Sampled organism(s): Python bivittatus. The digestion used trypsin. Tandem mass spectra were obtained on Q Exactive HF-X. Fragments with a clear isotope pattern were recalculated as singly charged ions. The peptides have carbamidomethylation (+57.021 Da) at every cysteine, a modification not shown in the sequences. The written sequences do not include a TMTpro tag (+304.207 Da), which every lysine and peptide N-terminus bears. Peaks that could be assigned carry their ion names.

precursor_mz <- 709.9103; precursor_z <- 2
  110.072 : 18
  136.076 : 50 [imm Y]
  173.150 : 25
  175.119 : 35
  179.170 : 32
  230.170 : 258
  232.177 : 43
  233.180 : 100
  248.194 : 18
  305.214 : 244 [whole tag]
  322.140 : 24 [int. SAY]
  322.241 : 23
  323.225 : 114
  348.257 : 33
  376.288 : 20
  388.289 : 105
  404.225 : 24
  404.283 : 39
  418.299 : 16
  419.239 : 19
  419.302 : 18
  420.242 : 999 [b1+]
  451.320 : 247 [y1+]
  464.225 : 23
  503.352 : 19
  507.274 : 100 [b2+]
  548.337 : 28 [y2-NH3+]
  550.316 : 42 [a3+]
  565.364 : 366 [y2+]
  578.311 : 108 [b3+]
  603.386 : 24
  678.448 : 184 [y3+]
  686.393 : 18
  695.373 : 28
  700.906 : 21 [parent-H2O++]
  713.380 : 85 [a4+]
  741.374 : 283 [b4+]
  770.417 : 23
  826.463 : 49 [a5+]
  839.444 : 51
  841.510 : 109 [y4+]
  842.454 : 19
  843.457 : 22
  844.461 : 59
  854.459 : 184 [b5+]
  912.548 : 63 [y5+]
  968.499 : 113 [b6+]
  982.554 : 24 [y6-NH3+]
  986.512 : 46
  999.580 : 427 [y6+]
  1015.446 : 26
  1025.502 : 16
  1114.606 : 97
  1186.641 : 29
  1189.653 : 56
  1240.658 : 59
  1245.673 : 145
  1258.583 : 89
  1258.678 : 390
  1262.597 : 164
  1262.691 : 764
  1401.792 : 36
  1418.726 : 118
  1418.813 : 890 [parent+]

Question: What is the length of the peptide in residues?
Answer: Its length is 7 residues.

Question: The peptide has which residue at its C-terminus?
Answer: K = lysine.

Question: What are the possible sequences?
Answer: N(deam)SAYINK
Confidence: 99%

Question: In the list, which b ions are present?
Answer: b1, b2, b3, b4, b5 and b6.

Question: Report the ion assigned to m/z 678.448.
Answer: The ion at m/z 678.448 is y3+, corresponding to the last 3 residues (INK), charge 1+.